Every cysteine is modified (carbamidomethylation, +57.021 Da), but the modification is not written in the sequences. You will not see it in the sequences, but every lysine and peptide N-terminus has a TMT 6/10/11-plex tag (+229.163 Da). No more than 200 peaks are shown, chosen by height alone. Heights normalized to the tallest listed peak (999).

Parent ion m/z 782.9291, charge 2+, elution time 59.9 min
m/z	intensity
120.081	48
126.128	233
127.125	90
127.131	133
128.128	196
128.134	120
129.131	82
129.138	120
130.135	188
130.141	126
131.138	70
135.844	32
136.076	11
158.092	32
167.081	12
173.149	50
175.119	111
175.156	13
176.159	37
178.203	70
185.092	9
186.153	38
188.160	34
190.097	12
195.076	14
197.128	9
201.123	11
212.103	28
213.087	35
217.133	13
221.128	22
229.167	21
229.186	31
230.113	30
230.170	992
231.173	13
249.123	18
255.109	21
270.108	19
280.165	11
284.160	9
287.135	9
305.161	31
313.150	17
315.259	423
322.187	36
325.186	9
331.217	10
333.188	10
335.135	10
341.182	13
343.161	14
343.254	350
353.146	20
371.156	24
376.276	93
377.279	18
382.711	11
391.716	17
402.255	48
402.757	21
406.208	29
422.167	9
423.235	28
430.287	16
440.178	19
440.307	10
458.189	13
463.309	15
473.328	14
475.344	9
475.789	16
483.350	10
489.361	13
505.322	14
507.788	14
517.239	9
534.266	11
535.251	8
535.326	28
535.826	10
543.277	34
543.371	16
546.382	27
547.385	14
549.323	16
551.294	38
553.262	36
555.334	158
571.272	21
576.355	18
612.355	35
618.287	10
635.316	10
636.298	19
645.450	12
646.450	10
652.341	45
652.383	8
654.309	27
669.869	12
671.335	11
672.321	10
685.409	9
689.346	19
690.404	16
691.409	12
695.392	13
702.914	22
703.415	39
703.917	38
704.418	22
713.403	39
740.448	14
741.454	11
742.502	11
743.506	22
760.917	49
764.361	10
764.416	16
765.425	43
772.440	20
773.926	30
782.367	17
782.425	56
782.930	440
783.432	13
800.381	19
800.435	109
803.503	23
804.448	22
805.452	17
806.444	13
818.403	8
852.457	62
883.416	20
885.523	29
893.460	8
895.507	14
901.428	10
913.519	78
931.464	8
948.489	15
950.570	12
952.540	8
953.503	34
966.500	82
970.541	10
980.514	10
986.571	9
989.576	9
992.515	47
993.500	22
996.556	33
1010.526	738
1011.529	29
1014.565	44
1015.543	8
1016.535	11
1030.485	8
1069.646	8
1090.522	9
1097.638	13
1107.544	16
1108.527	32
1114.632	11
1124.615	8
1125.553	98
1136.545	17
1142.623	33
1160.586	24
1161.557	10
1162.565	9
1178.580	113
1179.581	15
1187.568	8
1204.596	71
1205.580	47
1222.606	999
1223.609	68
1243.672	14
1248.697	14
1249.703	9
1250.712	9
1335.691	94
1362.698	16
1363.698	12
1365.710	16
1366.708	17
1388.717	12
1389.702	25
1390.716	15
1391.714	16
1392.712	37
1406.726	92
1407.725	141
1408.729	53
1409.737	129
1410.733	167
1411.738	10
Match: LPDGTSLTQTFR
Chance of being right: 0.99
Modifications: only the fixed ones
Theoretical neutral mass: 1563.8460 Da
Neutral mass: 1563.844 Da
Residues whose order the peaks leave open: none
Fragment assignments: 175.119 = y1, 322.187 = y2, 423.235 = y3, 551.294 = y4, 652.341 = y5, 765.425 = y6, 852.457 = y7, 953.503 = y8, 1010.526 = y9, 1125.553 = y10, 1222.606 = y11, 343.254 = b1, 440.307 = b2, 555.334 = b3, 612.355 = b4, 713.403 = b5, 800.435 = b6, 913.519 = b7, 1014.565 = b8, 1142.623 = b9, 1243.672 = b10, 158.092 = y1-NH3, 305.161 = y2-NH3, 406.208 = y3-NH3, 534.266 = y4-NH3, 635.316 = y5-NH3, 992.515 = y9-H2O, 993.500 = y9-NH3, 1107.544 = y10-H2O, 1108.527 = y10-NH3, 1204.596 = y11-H2O, 1205.580 = y11-NH3, 695.392 = b5-H2O, 895.507 = b7-H2O, 996.556 = b8-H2O, 1124.615 = b9-H2O, 315.259 = a1, 685.409 = a5, 772.440 = a6, 885.523 = a7, 986.571 = a8, 1114.632 = a9, 773.926 = precursor-H2O²⁺, 782.930 = precursor²⁺, 185.092 = int PD-CO, 201.123 = int SL, 212.103 = int TQ-H2O, 213.087 = int PD, 221.128 = int TF-CO, 230.113 = int TQ, 249.123 = int TF, 270.108 = int PDG, 371.156 = int PDGT, 458.189 = int PDGTS, 571.272 = int PDGTSL, 120.081 = imm(F), 230.170 = intact tag, 126.128 = tag reporter, 127.125 = tag reporter, 127.131 = tag reporter, 128.128 = tag reporter, 128.134 = tag reporter, 129.131 = tag reporter, 129.138 = tag reporter, 130.135 = tag reporter, 130.141 = tag reporter, 131.138 = tag reporter, 231.173 = intact tag+i, 783.432 = precursor²⁺+i, 1011.529 = y9+i, 1223.609 = y11+i

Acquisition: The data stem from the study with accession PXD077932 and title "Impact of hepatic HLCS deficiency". Taxonomy: Mus musculus. Conditions of this sample: run type: fraction series; material: liver; genotype: Hlcs floxed; time: 24 h fasted; tmt mix: eGFP-injected control and iCre-injected Hlcs liver knockout; fraction: 7. The digestion used trypsin. Fragmentation was carried out by HCD, with Orbitrap Fusion Lumos as the instrument.